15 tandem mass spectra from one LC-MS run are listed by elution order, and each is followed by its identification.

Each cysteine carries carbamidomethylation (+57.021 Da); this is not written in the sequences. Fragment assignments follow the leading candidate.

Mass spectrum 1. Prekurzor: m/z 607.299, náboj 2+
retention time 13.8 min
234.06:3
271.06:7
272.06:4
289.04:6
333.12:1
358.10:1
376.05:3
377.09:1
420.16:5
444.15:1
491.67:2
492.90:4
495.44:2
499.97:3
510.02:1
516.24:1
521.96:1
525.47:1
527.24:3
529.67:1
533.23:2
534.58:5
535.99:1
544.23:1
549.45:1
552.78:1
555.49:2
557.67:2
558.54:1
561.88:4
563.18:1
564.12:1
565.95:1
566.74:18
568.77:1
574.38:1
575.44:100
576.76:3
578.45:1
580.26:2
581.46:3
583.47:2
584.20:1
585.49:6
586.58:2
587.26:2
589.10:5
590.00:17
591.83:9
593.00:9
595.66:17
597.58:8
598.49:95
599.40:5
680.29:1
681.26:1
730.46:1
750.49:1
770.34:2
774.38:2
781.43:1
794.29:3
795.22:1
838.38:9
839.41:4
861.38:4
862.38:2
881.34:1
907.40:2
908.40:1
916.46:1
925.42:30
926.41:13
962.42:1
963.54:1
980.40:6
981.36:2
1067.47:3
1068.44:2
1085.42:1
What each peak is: 234.06 is y2 +SK, 420.16 is y4 +SV, 838.38 is y8, 925.42 is y9 +S, 527.24 is y10++ +K, 289.04 is b2 +CK, 376.05 is b3 +S, 794.29 is b7, 980.40 is b9 +SV, 1067.47 is b10 +S, 907.40 is y9-H2O, 271.06 is b2-H2O, 598.49 is precursor-H2O++, 795.22 is b7 iso1, 839.41 is y8 iso1, 926.41 is y9 iso1, 981.36 is b9 iso1, 1068.44 is b10 iso1
Hits:
1. CKSGTM[+15.9949]ISVSK, firm

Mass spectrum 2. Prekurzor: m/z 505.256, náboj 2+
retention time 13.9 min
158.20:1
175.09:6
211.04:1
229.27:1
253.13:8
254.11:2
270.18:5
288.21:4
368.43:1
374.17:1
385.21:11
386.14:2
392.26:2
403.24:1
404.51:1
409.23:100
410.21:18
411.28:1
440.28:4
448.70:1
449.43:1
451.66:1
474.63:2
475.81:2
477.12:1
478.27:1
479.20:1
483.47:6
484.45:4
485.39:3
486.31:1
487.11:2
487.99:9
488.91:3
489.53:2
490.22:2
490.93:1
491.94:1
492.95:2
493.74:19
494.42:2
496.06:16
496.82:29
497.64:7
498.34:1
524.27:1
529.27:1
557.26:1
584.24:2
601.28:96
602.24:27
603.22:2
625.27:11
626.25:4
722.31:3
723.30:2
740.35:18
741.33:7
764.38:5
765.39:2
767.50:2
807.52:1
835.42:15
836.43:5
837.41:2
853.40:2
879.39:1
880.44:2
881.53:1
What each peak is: 175.09 is y1 +R, 409.23 is y3 +YA, 625.27 is y5 +TD, 740.35 is y6 +D, 270.18 is b2 +IR, 385.21 is b3 +D, 601.28 is b5 +TD, 764.38 is b6 +Y, 835.42 is b7 +A, 722.31 is y6-H2O, 253.13 is b2-NH3, 496.06 is precursor-H2O++, 386.14 is b3 iso1, 410.21 is y3 iso1, 602.24 is b5 iso1, 626.25 is y5 iso1, 741.33 is y6 iso1, 765.39 is b6 iso1, 836.43 is b7 iso1
Hits:
1. IRDTDYAR, firm
Protein's organism: Vibrio cholerae

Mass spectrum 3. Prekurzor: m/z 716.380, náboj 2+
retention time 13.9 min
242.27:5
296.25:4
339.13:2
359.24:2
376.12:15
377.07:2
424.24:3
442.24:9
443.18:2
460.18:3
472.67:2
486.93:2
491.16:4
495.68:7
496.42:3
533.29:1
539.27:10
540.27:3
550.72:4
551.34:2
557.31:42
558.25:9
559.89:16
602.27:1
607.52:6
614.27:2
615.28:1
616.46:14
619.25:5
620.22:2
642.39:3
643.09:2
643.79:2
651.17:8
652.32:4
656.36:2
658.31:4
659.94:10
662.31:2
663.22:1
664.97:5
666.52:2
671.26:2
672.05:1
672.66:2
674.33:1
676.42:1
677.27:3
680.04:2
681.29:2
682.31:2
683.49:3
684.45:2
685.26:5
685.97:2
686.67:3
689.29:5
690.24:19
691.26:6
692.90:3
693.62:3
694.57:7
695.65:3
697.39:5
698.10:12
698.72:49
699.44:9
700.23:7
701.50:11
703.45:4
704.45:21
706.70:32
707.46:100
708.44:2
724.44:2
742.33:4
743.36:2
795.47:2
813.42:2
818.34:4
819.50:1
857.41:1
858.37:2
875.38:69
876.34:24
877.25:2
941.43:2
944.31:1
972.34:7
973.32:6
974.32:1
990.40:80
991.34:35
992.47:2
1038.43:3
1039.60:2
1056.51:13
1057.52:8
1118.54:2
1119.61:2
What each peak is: 376.12 is y3 +NSR, 491.16 is y4 +D, 619.25 is y5 +Q, 690.24 is y6 +A, 818.34 is y7 +K, 875.38 is y8 +G, 990.40 is y9 +D, 495.68 is y9++, 1118.54 is y10 +K, 559.89 is y10++, 616.46 is y11++ +L, 659.94 is y12++ +S, 442.24 is b4, 557.31 is b5 +D, 742.33 is b7 +GK, 1056.51 is b10 +AQD, 972.34 is y9-H2O, 296.25 is b3-H2O, 424.24 is b4-H2O, 539.27 is b5-H2O, 1038.43 is b10-H2O, 707.46 is precursor-H2O++, 377.07 is y3 iso1, 443.18 is b4 iso1, 558.25 is b5 iso1, 620.22 is y5 iso1, 691.26 is y6 iso1, 743.36 is b7 iso1, 819.50 is y7 iso1, 876.34 is y8 iso1, 991.34 is y9 iso1, 1057.52 is b10 iso1, 1119.61 is y10 iso1
Hits:
1. LSLKDGKAQDNSR, firm
Protein's organism: Vibrio cholerae

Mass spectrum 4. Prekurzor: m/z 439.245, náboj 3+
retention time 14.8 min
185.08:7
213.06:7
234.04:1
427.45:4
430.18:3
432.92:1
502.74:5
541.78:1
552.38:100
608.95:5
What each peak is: 502.74 is y8++, 552.38 is y9++ +V, 608.95 is y10++ +I, 213.06 is b2 +VI, 185.08 is a2
Hits:
1. VIVERQEVESK, firm
Protein's organism: Vibrio cholerae

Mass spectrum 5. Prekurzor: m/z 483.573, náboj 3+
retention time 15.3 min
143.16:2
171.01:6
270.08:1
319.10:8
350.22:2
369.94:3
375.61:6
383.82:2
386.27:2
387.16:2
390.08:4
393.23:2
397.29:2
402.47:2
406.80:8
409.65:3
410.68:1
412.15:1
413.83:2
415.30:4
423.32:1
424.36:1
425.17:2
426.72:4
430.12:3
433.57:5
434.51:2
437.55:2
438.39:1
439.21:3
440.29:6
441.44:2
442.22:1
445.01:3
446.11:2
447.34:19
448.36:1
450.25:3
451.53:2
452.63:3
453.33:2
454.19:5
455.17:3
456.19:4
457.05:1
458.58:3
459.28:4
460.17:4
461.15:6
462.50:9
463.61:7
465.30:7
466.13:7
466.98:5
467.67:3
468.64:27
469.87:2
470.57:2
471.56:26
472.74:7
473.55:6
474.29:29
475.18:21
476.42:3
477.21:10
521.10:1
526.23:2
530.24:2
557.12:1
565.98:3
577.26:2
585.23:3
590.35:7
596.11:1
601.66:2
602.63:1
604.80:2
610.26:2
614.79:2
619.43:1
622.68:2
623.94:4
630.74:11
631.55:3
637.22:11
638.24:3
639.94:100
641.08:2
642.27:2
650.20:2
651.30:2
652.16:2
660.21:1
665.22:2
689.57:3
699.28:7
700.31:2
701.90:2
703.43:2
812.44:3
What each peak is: 319.10 is y3 +GDK, 390.08 is y4 +A, 477.21 is y5 +S, 637.22 is y6 +C, 375.61 is y7++ +L, 468.64 is y9++ +GE, 639.94 is y12++ +VKD, 171.01 is b2 +AV, 699.28 is b7, 812.44 is b8 +L, 406.80 is b8++, 530.24 is b10++ +CS, 630.74 is y12-H2O++, 638.24 is y6 iso1, 700.31 is b7 iso1
Hits:
1. AVVKDGELCSAGDK, firm

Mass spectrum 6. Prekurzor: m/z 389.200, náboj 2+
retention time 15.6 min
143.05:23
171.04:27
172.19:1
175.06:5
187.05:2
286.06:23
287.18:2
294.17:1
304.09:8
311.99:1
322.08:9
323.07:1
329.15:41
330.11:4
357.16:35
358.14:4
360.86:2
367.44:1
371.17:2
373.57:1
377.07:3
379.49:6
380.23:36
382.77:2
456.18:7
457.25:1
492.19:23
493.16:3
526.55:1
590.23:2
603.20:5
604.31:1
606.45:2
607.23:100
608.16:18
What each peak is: 175.06 is y1 +R, 322.08 is y2 +M[+15.9949], 492.19 is y4 +VA, 607.23 is y5 +D, 360.86 is y6++ +L, 171.04 is b2 +GL, 286.06 is b3 +D, 456.18 is b5 +VA, 603.20 is b6 +M[+15.9949], 590.23 is y5-NH3, 143.05 is a2, 357.16 is a4, 380.23 is precursor-H2O++, 457.25 is b5 iso1, 493.16 is y4 iso1, 604.31 is b6 iso1, 608.16 is y5 iso1
Hits:
1. GLDVAM[+15.9949]R, firm
Protein's organism: Vibrio cholerae

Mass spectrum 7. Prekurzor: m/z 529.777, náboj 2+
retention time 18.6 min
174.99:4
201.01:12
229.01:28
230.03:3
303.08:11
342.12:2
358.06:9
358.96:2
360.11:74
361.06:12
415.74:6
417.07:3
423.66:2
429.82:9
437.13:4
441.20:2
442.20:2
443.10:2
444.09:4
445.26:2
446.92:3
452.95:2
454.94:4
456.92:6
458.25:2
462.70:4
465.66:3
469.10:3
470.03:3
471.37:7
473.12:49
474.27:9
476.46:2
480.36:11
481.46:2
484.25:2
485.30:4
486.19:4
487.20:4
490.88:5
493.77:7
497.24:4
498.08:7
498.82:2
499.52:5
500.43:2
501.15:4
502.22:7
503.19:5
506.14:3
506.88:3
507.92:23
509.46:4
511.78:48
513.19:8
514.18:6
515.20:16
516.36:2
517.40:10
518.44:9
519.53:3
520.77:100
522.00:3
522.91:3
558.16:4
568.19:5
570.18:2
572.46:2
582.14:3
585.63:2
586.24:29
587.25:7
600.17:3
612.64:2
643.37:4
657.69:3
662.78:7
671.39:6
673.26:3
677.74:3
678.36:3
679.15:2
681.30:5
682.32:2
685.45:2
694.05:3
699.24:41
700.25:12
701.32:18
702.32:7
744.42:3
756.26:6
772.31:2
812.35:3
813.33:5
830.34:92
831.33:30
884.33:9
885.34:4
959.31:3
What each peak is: 174.99 is y1 +R, 303.08 is y2 +Q, 360.11 is y3 +G, 586.24 is y5 +LL, 701.32 is y6 +D, 830.34 is y7 +E, 959.31 is y8 +E, 480.36 is y8++, 229.01 is b2 +VE, 358.06 is b3 +E, 699.24 is b6 +DLL, 756.26 is b7 +G, 884.33 is b8 +Q, 812.35 is y7-H2O, 813.33 is y7-NH3, 568.19 is b5-H2O, 681.30 is b6-H2O, 201.01 is a2, 473.12 is y4 or b4, 520.77 is precursor-H2O++, 358.96 is b3 iso1, 361.06 is y3 iso1, 587.25 is y5 iso1, 682.32 is b6-H2O iso1, 700.25 is b6 iso1, 702.32 is y6 iso1, 831.33 is y7 iso1, 885.34 is b8 iso1
Hits:
1. VEEDLLGQR, firm
Protein's organism: Vibrio cholerae

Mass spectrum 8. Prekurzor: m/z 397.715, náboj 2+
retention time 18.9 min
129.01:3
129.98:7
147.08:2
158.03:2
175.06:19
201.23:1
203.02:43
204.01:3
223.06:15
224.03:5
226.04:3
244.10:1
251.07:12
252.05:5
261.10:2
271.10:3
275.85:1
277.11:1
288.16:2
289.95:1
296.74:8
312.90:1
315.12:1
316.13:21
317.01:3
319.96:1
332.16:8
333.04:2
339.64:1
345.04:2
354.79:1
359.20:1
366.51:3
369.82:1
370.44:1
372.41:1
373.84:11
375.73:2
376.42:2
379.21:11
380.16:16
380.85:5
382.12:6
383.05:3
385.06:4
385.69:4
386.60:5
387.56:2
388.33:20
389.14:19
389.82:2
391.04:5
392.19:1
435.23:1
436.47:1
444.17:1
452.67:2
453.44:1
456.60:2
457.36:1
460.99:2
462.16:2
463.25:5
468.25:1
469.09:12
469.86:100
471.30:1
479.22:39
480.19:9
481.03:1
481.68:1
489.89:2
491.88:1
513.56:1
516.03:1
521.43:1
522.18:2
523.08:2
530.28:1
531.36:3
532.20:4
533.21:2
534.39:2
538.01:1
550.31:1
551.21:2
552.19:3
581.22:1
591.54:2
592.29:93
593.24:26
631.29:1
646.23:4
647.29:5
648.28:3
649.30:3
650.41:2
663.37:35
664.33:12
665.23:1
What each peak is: 147.08 is y1 +K, 261.10 is y2 +N, 332.16 is y3 +A, 479.22 is y4 +F, 592.29 is y5 +I, 663.37 is y6 +A, 203.02 is b2 +MA, 316.13 is b3 +I, 463.25 is b4 +F, 175.06 is a2, 480.19 is y4 iso1, 593.24 is y5 iso1, 664.33 is y6 iso1
Hits:
1. MAIFANK, firm

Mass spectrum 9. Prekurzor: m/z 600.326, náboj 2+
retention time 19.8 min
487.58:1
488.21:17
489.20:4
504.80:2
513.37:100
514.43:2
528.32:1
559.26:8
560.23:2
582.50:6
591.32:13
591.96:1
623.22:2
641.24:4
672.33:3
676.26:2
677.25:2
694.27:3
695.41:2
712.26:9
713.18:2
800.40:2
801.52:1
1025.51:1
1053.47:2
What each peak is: 488.21 is y4, 559.26 is y5 +A, 672.33 is y6 +L, 800.40 is y7 +Q, 513.37 is y9++ +PQ, 641.24 is b6, 712.26 is b7 +A, 1053.47 is b10 +PLM, 623.22 is b6-H2O, 694.27 is b7-H2O, 591.32 is precursor-H2O++, 489.20 is y4 iso1, 560.23 is y5 iso1, 695.41 is b7-H2O iso1, 713.18 is b7 iso1, 801.52 is y7 iso1
Hits:
1. SSPQQLAPLMK, firm

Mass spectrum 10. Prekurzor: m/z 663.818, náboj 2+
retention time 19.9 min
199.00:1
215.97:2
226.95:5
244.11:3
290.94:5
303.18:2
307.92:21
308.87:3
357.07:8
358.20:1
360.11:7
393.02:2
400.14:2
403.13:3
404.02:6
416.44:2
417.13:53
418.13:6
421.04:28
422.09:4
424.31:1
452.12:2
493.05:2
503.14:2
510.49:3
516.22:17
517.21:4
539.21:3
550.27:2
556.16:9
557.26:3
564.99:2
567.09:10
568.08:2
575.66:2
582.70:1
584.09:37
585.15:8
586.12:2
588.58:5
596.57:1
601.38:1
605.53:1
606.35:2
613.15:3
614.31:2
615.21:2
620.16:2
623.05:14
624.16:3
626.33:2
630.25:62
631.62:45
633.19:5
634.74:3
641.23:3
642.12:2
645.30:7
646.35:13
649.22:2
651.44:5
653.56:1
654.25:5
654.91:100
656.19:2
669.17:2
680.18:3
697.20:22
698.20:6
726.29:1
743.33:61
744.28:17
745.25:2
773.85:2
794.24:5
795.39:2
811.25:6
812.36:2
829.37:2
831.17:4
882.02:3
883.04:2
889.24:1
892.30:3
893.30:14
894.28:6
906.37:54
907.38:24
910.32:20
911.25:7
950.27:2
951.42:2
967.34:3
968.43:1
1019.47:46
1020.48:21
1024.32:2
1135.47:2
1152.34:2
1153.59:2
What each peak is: 360.11 is y3 +GQR, 417.13 is y4 +G, 516.22 is y5 +V, 630.25 is y6 +N, 743.33 is y7 +I, 906.37 is y8 +Y, 1019.47 is y9 +L, 307.92 is b2 +CM[+15.9949], 421.04 is b3 +L, 584.09 is b4 +Y, 697.20 is b5 +I, 811.25 is b6 +N, 910.32 is b7 +V, 967.34 is b8 +G, 1152.34 is b10 +GQ, 613.15 is y6-NH3, 403.13 is b3-H2O, 567.09 is b4-NH3, 794.24 is b6-NH3, 892.30 is b7-H2O, 893.30 is b7-NH3, 950.27 is b8-NH3, 393.02 is a3, 556.16 is a4, 669.17 is a5, 654.91 is precursor-H2O++, 418.13 is y4 iso1, 422.09 is b3 iso1, 517.21 is y5 iso1, 568.08 is b4-NH3 iso1, 585.15 is b4 iso1, 614.31 is y6-NH3 iso1, 698.20 is b5 iso1, 744.28 is y7 iso1, 795.39 is b6-NH3 iso1, 812.36 is b6 iso1, 894.28 is b7-NH3 iso1, 907.38 is y8 iso1, 911.25 is b7 iso1, 951.42 is b8-NH3 iso1, 968.43 is b8 iso1, 1020.48 is y9 iso1
Hits:
1. CM[+15.9949]LYINVGGQR, firm
Protein's organism: Vibrio cholerae

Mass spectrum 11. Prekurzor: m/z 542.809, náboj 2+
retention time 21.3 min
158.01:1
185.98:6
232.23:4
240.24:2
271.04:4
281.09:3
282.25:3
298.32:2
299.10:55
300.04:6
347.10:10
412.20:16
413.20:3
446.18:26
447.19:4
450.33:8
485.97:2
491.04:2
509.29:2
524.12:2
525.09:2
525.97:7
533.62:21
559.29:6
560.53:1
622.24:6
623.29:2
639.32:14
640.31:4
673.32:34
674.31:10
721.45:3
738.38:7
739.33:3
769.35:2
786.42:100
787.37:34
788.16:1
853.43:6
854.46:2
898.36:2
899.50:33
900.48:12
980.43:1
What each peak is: 232.23 is y2 +GR, 347.10 is y3 +D, 446.18 is y4 +V, 559.29 is y5 +I, 673.32 is y6 +N, 786.42 is y7 +I, 899.50 is y8 +I, 450.33 is y8++, 485.97 is y9++ +A, 185.98 is b2 +NA, 299.10 is b3 +I, 412.20 is b4 +I, 639.32 is b6 +NI, 738.38 is b7 +V, 853.43 is b8 +D, 281.09 is b3-H2O, 509.29 is b5-NH3, 622.24 is b6-NH3, 721.45 is b7-NH3, 533.62 is precursor-H2O++, 413.20 is b4 iso1, 447.19 is y4 iso1, 623.29 is b6-NH3 iso1, 640.31 is b6 iso1, 674.31 is y6 iso1, 739.33 is b7 iso1, 787.37 is y7 iso1, 854.46 is b8 iso1, 900.48 is y8 iso1
Hits:
1. NAIINIVDGR, firm

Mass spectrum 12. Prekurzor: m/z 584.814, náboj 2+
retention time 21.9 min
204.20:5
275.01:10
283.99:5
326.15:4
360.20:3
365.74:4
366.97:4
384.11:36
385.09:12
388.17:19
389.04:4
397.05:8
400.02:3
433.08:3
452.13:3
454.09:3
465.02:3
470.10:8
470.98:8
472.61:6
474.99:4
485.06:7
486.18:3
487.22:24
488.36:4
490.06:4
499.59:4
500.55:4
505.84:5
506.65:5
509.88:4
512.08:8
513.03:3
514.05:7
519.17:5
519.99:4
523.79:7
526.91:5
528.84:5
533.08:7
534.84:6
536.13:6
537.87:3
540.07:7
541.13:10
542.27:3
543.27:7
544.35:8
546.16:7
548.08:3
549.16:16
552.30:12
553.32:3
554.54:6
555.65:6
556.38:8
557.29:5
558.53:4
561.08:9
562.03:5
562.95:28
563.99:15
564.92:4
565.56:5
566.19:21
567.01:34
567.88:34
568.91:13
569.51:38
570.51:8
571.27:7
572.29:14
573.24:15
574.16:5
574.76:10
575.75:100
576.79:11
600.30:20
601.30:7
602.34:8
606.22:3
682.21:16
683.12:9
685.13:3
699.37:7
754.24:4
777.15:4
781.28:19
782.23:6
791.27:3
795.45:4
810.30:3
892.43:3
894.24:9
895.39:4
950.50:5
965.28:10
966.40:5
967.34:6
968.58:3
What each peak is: 275.01 is y3 +AGK, 388.17 is y4 +L, 487.22 is y5 +V, 600.30 is y6 +I, 699.37 is y7 +V, 470.10 is b4, 682.21 is b6 +VI, 781.28 is b7 +V, 894.24 is b8 +L, 965.28 is b9 +A, 452.13 is b4-H2O, 541.13 is a5, 575.75 is precursor-H2O++, 389.04 is y4 iso1, 488.36 is y5 iso1, 601.30 is y6 iso1, 683.12 is b6 iso1, 782.23 is b7 iso1, 895.39 is b8 iso1, 966.40 is b9 iso1
Hits:
1. [-17.0265]-QNDEVIVLAGK, firm
Protein's organism: Vibrio cholerae

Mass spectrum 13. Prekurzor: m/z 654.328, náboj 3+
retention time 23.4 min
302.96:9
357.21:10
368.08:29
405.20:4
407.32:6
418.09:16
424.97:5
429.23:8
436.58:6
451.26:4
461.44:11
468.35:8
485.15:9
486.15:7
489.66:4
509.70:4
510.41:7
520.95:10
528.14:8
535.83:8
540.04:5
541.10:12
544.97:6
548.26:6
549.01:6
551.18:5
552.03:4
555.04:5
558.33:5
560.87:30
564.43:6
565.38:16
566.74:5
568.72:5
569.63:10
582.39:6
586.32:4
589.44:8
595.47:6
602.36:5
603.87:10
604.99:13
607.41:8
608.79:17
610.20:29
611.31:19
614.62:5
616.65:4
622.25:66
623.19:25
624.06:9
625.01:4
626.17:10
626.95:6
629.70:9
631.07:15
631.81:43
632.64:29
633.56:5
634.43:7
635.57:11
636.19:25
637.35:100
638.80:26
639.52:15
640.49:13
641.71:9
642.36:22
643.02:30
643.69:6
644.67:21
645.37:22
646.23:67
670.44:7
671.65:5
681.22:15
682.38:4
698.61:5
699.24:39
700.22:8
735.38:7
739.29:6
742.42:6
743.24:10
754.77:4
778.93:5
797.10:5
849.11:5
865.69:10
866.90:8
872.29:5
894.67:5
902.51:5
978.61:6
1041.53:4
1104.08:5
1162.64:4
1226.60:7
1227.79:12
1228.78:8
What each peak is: 302.96 is y3 +AGR, 418.09 is y4 +D, 565.38 is y5 +F, 622.25 is y6 +G, 735.38 is y7 +I, 461.44 is y9++ +GE, 489.66 is y10++ +G, 631.81 is y14++, 485.15 is b5, 586.32 is b6 +T, 520.95 is b12++, 1226.60 is b14 +GE, 681.22 is b7-H2O, 368.08 is b4-H2O or y7++, 699.24 is b7 or b16++, 865.69 is b19++ or y19-H2O++, 623.19 is y6 iso1, 682.38 is b7-H2O iso1
Hits:
1. VNGDVTIGGGLGGEIGFDAGR, firm
Protein's organism: Vibrio cholerae

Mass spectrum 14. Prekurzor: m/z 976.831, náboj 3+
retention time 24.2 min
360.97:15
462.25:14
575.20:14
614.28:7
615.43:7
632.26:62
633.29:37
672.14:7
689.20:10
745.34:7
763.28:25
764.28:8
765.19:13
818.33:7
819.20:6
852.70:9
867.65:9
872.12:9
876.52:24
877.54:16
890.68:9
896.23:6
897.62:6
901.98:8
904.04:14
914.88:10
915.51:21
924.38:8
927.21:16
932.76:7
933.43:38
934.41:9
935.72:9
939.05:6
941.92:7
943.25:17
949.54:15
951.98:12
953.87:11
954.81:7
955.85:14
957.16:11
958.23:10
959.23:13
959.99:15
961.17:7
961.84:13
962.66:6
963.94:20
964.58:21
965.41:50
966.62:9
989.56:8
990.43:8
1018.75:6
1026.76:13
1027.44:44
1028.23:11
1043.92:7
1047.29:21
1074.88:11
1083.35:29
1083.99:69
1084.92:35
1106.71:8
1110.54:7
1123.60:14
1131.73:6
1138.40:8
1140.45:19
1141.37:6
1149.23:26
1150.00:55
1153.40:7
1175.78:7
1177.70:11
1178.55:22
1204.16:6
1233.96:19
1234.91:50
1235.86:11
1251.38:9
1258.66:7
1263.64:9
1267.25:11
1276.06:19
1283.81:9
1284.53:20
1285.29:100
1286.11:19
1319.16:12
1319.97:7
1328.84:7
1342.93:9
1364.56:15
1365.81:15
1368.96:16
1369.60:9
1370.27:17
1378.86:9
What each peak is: 360.97 is y3 +SVR, 462.25 is y4 +T, 575.20 is y5 +L, 763.28 is y7 +MG, 876.52 is y8 +I, 989.56 is y9 +I, 689.20 is b7, 818.33 is b8 +E, 1123.60 is b11 +ASF, 1251.38 is b12 +Q, 1364.56 is b13 +I, 1027.44 is b21++, 1083.99 is b22++ +I, 1177.70 is b24++ +MG, 1233.96 is b25++ +L, 1284.53 is b26++ +T, 632.26 is y6 or b6, 1149.23 is y23++ or b23++, 764.28 is y7 iso1, 877.54 is y8 iso1
Hits:
1. LLNGSFGEASFQIGSSSGEAIIMGLTSVR, good
Protein's organism: Vibrio cholerae

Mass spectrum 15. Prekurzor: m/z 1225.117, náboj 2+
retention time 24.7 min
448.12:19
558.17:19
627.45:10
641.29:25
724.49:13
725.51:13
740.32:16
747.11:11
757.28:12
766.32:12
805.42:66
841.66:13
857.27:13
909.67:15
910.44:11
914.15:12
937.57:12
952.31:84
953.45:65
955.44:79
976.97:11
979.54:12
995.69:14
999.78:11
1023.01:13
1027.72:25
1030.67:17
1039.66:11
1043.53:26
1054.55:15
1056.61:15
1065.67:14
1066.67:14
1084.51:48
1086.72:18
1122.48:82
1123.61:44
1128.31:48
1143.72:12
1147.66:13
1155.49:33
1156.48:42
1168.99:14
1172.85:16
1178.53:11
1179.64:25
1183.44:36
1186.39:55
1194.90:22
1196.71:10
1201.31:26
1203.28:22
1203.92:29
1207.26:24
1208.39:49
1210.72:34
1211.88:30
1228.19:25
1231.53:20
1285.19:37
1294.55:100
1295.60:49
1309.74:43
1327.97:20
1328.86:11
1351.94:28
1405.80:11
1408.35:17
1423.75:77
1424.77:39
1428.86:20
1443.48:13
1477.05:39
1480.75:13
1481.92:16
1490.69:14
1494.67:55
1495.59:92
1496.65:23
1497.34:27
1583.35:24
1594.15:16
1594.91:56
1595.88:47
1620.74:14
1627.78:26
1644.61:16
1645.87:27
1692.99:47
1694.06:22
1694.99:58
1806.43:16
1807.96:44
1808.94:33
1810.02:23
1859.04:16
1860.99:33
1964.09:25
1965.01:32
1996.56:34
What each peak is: 805.42 is y7, 952.31 is y8 +F, 1065.67 is y9 +L, 1122.48 is y10 +G, 1294.55 is y12 +AT, 1423.75 is y13 +E, 1494.67 is y14 +A, 1692.99 is y16 +VV, 1807.96 is y17 +D, 1964.09 is y19 +GV, 757.28 is b7, 955.44 is b9 +VV, 1155.49 is b11 +AE, 1644.61 is b16, 1859.04 is b18 +LT, 937.57 is b9-H2O, 953.45 is y8 iso1, 1123.61 is y10 iso1, 1295.60 is y12 iso1, 1424.77 is y13 iso1, 1694.06 is y16 iso1, 1808.94 is y17 iso1, 1965.01 is y19 iso1
Hits:
1. WGEIGVDVVAEATGLFLTDETAR, firm

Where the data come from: The sample analysed here came from Vibrio cholerae. Sample details: strain: N16961 (El Tor O1); material: culture supernatant; genotype: rssP::kan (rhombosortase VC1981 insertion mutant); medium: LB broth; fraction: gel segment 10. Proteins were subjected to digestion with trypsin. Data acquired on LTQ Orbitrap Velos. Fragment m/z values are accurate only to about 0.5.